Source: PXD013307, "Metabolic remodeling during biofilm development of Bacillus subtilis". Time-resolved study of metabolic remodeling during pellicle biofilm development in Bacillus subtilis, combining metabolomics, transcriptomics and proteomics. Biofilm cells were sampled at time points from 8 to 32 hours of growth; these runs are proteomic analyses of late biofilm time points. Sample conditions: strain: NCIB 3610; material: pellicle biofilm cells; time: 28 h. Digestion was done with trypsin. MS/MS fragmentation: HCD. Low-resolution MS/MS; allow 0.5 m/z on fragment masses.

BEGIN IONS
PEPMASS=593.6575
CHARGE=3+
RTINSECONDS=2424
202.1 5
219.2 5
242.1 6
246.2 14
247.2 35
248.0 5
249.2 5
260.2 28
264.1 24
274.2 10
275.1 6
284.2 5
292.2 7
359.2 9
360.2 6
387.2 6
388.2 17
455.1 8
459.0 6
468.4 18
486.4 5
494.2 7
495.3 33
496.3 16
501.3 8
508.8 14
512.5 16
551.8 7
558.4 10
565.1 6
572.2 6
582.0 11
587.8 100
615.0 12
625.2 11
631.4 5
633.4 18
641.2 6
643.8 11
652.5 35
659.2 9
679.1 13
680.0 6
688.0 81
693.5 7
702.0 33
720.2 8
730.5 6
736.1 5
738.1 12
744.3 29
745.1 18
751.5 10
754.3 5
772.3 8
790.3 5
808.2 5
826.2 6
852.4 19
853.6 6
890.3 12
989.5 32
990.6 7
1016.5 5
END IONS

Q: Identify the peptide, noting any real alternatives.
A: QYLANSLHNIEHVLK
How sure: secure

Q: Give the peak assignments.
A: 260.2 (y2) | 359.2 (y3) | 625.2 (y5) | 738.1 (y6) | 852.4 (y7) | 989.5 (y8) | 495.3 (y8 2+) | 551.8 (y9 2+) | 652.5 (y11 2+) | 688.0 (y12 2+) | 744.3 (y13 2+) | 292.2 (b2) | 790.3 (b7) | 242.1 (y2-H2O) | 274.2 (b2-H2O) | 388.2 (b3-NH3) | 572.2 (b5-H2O) | 659.2 (b6-H2O) | 633.4 (b11-H2O 2+) | 702.0 (b12-H2O 2+) | 751.5 (b13-H2O 2+) | 264.1 (a2) | 587.8 (prec-H2O 3+) | 853.6 (y7 M+1) | 990.6 (y8 M+1)

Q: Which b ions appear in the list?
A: b2 and b7.